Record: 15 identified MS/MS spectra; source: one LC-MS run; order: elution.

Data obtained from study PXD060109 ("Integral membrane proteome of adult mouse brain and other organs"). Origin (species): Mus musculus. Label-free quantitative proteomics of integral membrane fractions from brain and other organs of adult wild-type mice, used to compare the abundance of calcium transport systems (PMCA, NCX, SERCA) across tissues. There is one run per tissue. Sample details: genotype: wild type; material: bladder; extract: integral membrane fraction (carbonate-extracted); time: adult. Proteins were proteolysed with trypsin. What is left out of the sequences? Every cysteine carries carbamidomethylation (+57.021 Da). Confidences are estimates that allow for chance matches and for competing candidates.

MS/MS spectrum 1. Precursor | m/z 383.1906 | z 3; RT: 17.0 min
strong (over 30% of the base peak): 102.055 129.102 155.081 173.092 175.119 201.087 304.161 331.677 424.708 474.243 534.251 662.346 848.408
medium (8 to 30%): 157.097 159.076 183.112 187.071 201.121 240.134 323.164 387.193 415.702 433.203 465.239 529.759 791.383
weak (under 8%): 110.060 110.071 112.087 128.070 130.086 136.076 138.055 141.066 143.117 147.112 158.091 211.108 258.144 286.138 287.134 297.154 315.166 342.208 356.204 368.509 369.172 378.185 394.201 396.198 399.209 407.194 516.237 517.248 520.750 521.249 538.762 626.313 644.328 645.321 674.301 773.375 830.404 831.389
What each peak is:
y1 +R	175.119
y2 +E	304.161
y3 +E	433.203
y4 +T	534.251
y5 +K	662.346
y5++	331.677
y6 +E	791.383
y6++	396.198
y7 +G	848.408
y7++	424.708
y8++ +V	474.243
y9++ +E	538.762
b2 +AE	201.087
y1-NH3	158.091
y2-NH3	287.134
y4-H2O	516.237
y5-NH3	645.321
y5-NH3++	323.164
y6-H2O	773.375
y6-H2O++	387.193
y7-H2O	830.404
y7-NH3	831.389
y7-H2O++	415.702
y8-H2O++	465.239
y9-H2O++	529.759
a2	173.092
int(VG-CO)	129.102
int(VG)	157.097
int(GE-CO)	159.076
int(GE)	187.071
int(EK-H2O)	240.134
int(EK)	258.144
int(EVG)	286.138
int(GEK-H2O)	297.154
int(GEK)	315.166
imm E	102.055
imm R-NH3	112.087
Peptide matches:
1) AEVGEKTEER	very strong, 99%
Mass error: -1.5 ppm

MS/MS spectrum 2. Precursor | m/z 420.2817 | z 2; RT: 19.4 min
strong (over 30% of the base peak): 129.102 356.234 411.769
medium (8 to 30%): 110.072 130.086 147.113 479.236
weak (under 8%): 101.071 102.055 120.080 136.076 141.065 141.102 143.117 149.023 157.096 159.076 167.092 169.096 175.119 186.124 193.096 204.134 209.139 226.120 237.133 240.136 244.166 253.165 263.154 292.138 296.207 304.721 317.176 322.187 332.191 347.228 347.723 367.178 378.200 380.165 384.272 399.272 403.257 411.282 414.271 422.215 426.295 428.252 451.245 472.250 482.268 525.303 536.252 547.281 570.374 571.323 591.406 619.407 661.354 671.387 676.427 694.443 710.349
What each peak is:
y1 +K	147.113
y2 +G	204.134
y4 +PI	414.271
y5 +R	570.374
b3 +LRR	426.295
b6++ +PIG	347.228
y1-H2O	129.102
y1-NH3	130.086
y2-H2O	186.124
b2-NH3	253.165
b5-NH3	619.407
b6-NH3	676.427
precursor-H2O++	411.282
precursor-NH3++	411.769
Peptide matches:
1) LRRPIGK	strong, 90%
Mass error: -1.5 ppm

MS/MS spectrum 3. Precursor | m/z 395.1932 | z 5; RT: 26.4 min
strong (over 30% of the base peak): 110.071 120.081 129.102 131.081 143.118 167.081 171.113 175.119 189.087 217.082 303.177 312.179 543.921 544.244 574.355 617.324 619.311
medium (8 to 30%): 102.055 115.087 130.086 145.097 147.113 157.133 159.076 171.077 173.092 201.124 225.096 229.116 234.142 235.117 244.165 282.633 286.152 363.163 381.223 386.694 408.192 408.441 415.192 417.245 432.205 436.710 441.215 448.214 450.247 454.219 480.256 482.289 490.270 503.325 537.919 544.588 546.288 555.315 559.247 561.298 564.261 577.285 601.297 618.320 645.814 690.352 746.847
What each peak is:
y1 +R	175.119
y2 +H	312.179
y9++	577.285
y10++ +H	645.814
y12++ +SD	746.847
y13+++ +H	543.921
b2 +SA	159.076
b5 +ALH	480.256
a2	131.081
imm E	102.055
imm H	110.071
Peptide matches:
1) SAALHSDHAERDQEIHR	strong, 90%
Mass error: -0.5 ppm

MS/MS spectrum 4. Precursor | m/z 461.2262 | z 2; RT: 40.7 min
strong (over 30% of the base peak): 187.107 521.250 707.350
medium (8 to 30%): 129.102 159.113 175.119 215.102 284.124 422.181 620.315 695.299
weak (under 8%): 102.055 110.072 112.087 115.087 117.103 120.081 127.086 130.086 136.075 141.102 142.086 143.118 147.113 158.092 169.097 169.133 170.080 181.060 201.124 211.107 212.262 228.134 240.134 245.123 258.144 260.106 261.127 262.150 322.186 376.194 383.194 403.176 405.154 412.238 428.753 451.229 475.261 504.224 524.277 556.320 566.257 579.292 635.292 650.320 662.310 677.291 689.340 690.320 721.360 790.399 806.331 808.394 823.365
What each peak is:
y1 +R	175.119
y2 +S	262.150
y3 +C	422.181
y4 +V	521.250
y4++	261.127
y5 +V	620.315
y6 +S	707.350
b2 +DV	215.102
y1-NH3	158.092
y2-NH3	245.123
y3-NH3	405.154
y4-NH3	504.224
y6-H2O	689.340
y6-NH3	690.320
b3-H2O	284.124
b4-H2O	383.194
a2	187.107
int(VC)	260.106
imm R-NH3	112.087
Peptide matches:
1) DVSVVCSR	very strong, 99%
Mass error: -0.8 ppm

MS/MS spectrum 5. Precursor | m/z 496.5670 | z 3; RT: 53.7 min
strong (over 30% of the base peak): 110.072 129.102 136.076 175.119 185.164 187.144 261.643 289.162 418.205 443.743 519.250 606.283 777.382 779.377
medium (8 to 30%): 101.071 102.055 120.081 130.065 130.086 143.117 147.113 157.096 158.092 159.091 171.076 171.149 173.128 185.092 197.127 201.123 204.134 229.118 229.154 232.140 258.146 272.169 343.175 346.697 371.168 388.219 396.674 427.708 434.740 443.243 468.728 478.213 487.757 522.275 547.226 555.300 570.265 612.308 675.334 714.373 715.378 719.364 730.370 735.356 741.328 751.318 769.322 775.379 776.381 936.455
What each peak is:
y1 +R	175.119
y2 +G	232.140
y3 +G	289.162
y4 +E	418.205
y5 +T	519.250
y6 +S	606.283
y7 +L	719.364
b2 +SP	185.092
b7	769.322
y1-NH3	158.092
b5-H2O	478.213
b7-H2O	751.318
a2	157.096
a7	741.328
imm E	102.055
imm H	110.072
imm W	159.091
Peptide matches:
1) SPSHSSWLSTEGGR	very strong, 99%
Mass error: -0.6 ppm

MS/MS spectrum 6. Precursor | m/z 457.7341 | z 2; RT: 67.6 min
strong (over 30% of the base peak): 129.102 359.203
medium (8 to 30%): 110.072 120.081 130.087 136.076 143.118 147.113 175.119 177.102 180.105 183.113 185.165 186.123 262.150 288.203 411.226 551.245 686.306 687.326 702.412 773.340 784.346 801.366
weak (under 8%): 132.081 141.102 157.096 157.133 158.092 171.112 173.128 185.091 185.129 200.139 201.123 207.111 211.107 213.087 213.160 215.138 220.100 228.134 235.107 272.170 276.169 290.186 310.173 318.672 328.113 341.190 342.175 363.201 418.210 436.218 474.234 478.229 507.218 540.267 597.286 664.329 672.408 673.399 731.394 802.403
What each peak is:
y1 +K	147.113
y2 +Y	310.173
y3 +T	411.226
y4 +E	540.267
y5 +F	687.326
y6 +N	801.366
b2 +LN	228.134
y1-H2O	129.102
y1-NH3	130.087
y6-NH3	784.346
b2-NH3	211.107
a2	200.139
imm F	120.081
imm Y	136.076
Peptide matches:
1) LNFETYK	very strong, 99%
Mass error: -1.0 ppm
Probable co-eluting peptide: SGKYDLDFKSPDDPSR [z=4] - y1 175.119, y2 262.150, y3 359.203, b4 436.218, b5 551.245, b6 664.329, y6 686.306, y7 773.340

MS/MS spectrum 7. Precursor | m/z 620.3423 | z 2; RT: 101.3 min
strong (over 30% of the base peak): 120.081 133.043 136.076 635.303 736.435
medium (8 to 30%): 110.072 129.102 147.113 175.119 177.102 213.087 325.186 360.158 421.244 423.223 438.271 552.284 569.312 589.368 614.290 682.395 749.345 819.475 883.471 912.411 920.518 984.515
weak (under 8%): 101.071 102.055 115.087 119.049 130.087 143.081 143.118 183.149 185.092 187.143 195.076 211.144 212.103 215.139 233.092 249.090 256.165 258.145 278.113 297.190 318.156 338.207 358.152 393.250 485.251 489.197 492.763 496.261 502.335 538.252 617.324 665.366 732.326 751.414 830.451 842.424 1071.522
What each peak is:
y1 +R	175.119
y4 +TII	502.335
y5 +S	589.368
y6 +F	736.435
y7 +M[+15.9949]	883.471
y8 +T	984.515
y8++	492.763
b2 +AA	143.081
b3 +L	256.165
y7-CH4SO	819.475
y8-CH4SO	920.518
a2	115.087
imm F	120.081
Peptide matches:
1) AALTM[+15.9949]FSTIIR	very strong, 99%
Mass error: +0.6 ppm

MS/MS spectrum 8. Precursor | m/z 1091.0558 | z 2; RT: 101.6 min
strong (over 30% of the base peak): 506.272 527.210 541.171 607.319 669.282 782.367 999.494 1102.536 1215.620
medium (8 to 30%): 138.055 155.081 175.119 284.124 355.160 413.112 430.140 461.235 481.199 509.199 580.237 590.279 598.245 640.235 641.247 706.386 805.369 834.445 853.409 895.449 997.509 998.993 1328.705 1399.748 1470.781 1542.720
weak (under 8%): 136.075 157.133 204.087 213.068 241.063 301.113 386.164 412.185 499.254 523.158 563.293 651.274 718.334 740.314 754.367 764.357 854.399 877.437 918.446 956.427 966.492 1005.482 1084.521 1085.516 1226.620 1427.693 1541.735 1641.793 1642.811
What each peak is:
y4	461.235
y5 +E	590.279
y6 +Q	718.334
y7 +S	805.369
y8 +L	918.446
y9 +S	1005.482
y10 +P	1102.536
y11 +L	1215.620
y12 +I	1328.705
y13 +A	1399.748
y14 +A	1470.781
y16 +GD	1642.811
y20++	998.993
b9	782.367
b10 +A	853.409
b11 +I	966.492
y10-H2O	1084.521
y10-NH3	1085.516
b9-H2O	764.357
a2	157.133
int(PGE)	284.124
int(PGEA)	355.160
int(PGEAG)	412.185
int(PGEAGD)	527.210
y20++ isotope	999.494
Peptide matches:
1) AIPGEAGDAAILPSLSQEGQEK	very strong, 99%
Mass error: +0.4 ppm

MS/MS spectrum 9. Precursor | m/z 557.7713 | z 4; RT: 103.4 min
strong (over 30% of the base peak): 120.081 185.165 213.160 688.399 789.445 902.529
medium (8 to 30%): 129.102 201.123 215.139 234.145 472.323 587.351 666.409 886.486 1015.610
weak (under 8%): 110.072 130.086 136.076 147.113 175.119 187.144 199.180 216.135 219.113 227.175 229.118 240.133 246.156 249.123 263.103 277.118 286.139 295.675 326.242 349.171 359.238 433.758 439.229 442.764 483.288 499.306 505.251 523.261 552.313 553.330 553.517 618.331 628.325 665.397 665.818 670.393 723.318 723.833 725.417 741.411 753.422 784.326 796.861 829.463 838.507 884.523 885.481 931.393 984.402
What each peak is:
y1 +K	147.113
y2 +S	234.145
y3 +D	349.171
y11++	665.818
y12++ +D	723.318
y13++ +F	796.861
b4	523.261
y1-H2O	129.102
y1-NH3	130.086
y2-H2O	216.135
b2-H2O	240.133
b4-H2O	505.251
b5-H2O	618.331
precursor-NH3++++	553.517
imm H	110.072
imm F	120.081
Peptide matches:
1) EKQHLFDLTDRDSFFDSK	strong, 90%
Mass error: +0.7 ppm
Probable co-eluting peptide: VLITTDLLAR [z=2] - y1 175.119, b2 213.160, y2 246.156, b3 326.242, y3 359.238, y4 472.323, y5 587.351, y6 688.399, y7 789.445, y8 902.529, y9 1015.610

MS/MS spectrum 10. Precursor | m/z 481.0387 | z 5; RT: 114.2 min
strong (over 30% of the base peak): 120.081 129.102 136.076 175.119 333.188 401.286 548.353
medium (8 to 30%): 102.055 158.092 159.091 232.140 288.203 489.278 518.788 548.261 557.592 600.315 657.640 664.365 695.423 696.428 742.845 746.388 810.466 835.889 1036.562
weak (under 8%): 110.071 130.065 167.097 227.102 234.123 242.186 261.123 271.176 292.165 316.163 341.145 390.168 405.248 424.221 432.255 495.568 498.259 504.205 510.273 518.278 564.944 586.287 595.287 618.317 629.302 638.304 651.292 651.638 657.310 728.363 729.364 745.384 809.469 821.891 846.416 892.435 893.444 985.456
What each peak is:
y1 +R	175.119
y2 +G	232.140
y3 +T	333.188
y3++	167.097
y4 +V	432.255
y5 +G	489.278
y6 +E	618.317
b11++	742.845
b11+++	495.568
b12++ +W	835.889
b12+++	557.592
b13++ +I	892.435
b13+++	595.287
b14+++ +E	638.304
b15++ +G	985.456
b15+++	657.310
y1-NH3	158.092
y3-NH3	316.163
y6-H2O	600.315
imm E	102.055
imm H	110.071
imm Y	136.076
imm W	159.091
b15+++ isotope	657.640
Peptide matches:
1) YDHQREQELREWIEGVTGR	strong, 90%
Mass error: +0.0 ppm
Probable co-eluting peptide: IKYPENFFLLR [z=3] - b2 242.186, y2 288.203, y3 401.286, b3 405.248, y4 548.353, y5 695.423, b6 745.384, y6 809.469

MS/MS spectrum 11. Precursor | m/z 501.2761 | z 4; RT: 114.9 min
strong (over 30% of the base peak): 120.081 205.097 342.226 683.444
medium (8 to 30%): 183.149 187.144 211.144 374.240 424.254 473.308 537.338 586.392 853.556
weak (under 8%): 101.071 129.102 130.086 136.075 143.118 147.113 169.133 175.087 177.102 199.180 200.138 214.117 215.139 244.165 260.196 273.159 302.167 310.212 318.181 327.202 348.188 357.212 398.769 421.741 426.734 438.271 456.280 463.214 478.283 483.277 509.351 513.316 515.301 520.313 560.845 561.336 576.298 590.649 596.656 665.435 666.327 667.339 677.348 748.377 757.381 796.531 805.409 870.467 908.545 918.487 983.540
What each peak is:
y1 +K	147.113
y3 +NS	348.188
y4 +D	463.214
y5 +I	576.298
y6 +T	677.348
y7 +A	748.377
y8 +G	805.409
y9 +L	918.487
y14+++	515.301
y16+++ +ED	596.656
b2 +TI	215.139
y1-H2O	129.102
y1-NH3	130.086
a2	187.144
Peptide matches:
1) TIEDLRDKILGATIDNSK	strong, 90%
Mass error: +0.5 ppm
Probable co-eluting peptide: FGLPIVNLK [z=2] - b2 205.097, y2 260.196, b3 318.181, y3 374.240, y4 473.308, y5 586.392, y6 683.444, y7 796.531

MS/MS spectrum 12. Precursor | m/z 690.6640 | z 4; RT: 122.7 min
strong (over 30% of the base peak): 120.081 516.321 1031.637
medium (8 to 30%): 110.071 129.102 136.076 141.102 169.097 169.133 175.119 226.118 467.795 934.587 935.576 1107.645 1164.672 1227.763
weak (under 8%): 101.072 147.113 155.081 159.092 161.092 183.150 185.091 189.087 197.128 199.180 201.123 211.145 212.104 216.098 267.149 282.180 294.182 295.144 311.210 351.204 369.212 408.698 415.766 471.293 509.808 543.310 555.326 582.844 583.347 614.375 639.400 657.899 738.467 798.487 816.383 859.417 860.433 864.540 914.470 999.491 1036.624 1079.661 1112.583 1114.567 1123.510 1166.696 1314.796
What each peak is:
y1 +R	175.119
y5	639.400
y6 +V	738.467
y8 +PV	934.587
y8++	467.795
y9 +P	1031.637
y9++	516.321
y11 +PV	1227.763
y11++	614.375
y12 +S	1314.796
y12++	657.899
y15++ +PAL	798.487
b2 +TS	189.087
b5 +PLR	555.326
b8 +PLV	864.540
b9 +A	935.576
b10 +T	1036.624
b11 +A	1107.645
b12 +G	1164.672
b12++	582.844
b10-H2O++	509.808
a2	161.092
a11	1079.661
int(PA-CO)	141.102
int(GP)	155.081
int(PA)	169.097
int(PV-CO)	169.133
int(PL-CO)	183.150
int(SP)	185.091
int(PV)	197.128
int(LS)	201.123
int(PL)	211.145
int(AGP)	226.118
int(PAL)	282.180
int(PVP)	294.182
int(PALS)	369.212
imm H	110.071
b12++ isotope	583.347
Peptide matches:
1) TSPLRPLVATAGPALSPVPPVVHLTLR	very strong, 99%
Mass error: +1.7 ppm

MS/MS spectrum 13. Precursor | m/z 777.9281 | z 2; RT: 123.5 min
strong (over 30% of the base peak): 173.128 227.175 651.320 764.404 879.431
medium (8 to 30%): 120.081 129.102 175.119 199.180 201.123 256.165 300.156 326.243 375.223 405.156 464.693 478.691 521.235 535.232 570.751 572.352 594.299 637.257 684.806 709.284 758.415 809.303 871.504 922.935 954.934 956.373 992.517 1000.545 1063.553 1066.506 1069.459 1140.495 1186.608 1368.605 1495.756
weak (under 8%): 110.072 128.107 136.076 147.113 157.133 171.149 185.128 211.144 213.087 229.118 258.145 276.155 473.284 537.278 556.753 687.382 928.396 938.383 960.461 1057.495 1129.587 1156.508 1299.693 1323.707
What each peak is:
y1 +R	175.119
y5	473.284
y6 +V	572.352
y7 +D	687.382
y8 +A	758.415
y9 +L	871.504
y10 +E	1000.545
y11 +E	1129.587
y12 +G	1186.608
y13 +L	1299.693
b3 +VGV	256.165
a2	129.102
Peptide matches:
1) VGVLGEELADVGGALR	strong, 90%
Mass error: +0.2 ppm
Probable co-eluting peptide: SIPDGTEHGDFLALDLGGTNFR [z=3] - b2 201.123, y4 537.278, y5 594.299, y6 651.320, y7 764.404, y8 879.431, y9 992.517, y10 1063.553, y12 1323.707, y14 1495.756

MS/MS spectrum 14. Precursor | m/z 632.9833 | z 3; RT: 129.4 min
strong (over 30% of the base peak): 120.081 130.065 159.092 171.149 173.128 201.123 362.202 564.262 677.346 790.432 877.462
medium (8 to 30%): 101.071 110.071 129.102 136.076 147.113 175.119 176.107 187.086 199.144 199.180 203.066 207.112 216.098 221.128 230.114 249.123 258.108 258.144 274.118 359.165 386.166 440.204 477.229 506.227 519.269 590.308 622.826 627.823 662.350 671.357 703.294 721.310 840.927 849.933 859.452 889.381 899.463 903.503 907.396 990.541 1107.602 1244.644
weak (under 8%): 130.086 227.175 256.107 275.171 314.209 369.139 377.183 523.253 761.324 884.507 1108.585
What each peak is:
y1 +K	147.113
y2 +Q	275.171
y3 +S	362.202
y4 +D	477.229
y5 +S	564.262
y6 +I	677.346
y7 +L	790.432
y8 +S	877.462
y9 +L	990.541
b2 +FT	249.123
b3 +Q	377.183
b4 +E	506.227
b6 +QS	721.310
b7 +W	907.396
y1-H2O	129.102
y1-NH3	130.086
y2-NH3	258.144
y4-H2O++	230.114
y5-NH3++	274.118
y8-H2O	859.452
b3-H2O	359.165
b6-H2O	703.294
b7-H2O	889.381
a2	221.128
int(LS-CO)	173.128
int(LI-CO)	199.180
int(LS)	201.123
int(SD)	203.066
int(QS)	216.098
int(LI)	227.175
int(QE)	258.108
int(LSL)	314.209
int(QEQ)	386.166
imm Q	101.071
imm F	120.081
imm W	159.092
Peptide matches:
1) FTQEQSWLSLISDSQK	very strong, 99%
Mass error: +0.8 ppm

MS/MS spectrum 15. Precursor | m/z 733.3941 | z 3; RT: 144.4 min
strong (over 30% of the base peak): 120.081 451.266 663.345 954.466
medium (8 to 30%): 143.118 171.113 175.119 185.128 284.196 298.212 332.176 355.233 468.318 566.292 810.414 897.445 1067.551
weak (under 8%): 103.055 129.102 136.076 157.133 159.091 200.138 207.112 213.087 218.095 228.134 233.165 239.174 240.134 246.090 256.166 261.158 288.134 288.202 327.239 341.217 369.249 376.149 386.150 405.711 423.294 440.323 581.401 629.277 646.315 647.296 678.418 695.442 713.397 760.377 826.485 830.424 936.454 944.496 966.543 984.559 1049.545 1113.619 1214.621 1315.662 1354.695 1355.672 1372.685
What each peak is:
y1 +R	175.119
y2 +I	288.202
y3 +Y	451.266
y4 +D	566.292
y5 +P	663.345
y5++	332.176
y6 +F	810.414
y6++	405.711
y7 +S	897.445
y8 +G	954.466
y9 +L	1067.551
y10 +F	1214.621
y11 +T	1315.662
y12 +G	1372.685
b2 +AV	171.113
b3 +I	284.196
b4 +A	355.233
b5 +L	468.318
b6 +L	581.401
b7 +N	695.442
b8 +M	826.485
b10 +GT	984.559
y5-NH3	646.315
y8-H2O	936.454
y9-H2O	1049.545
y12-NH3	1355.672
b7-NH3	678.418
b10-H2O	966.543
b11-H2O	1113.619
a2	143.118
a4	327.239
a5	440.323
int(IA-CO)	157.133
int(IA)	185.128
int(LN-CO)	200.138
int(PD)	213.087
int(NM-CO)	218.095
int(LN)	228.134
int(FL-CO)	233.165
int(NM)	246.090
int(FL)	261.158
int(IAL)	298.212
int(LLN)	341.217
int(PDY)	376.149
imm F	120.081
imm Y	136.076
Peptide matches:
1) AVIALLNMGTFLGSFPDYIR	very strong, 99%
Mass error: -0.0 ppm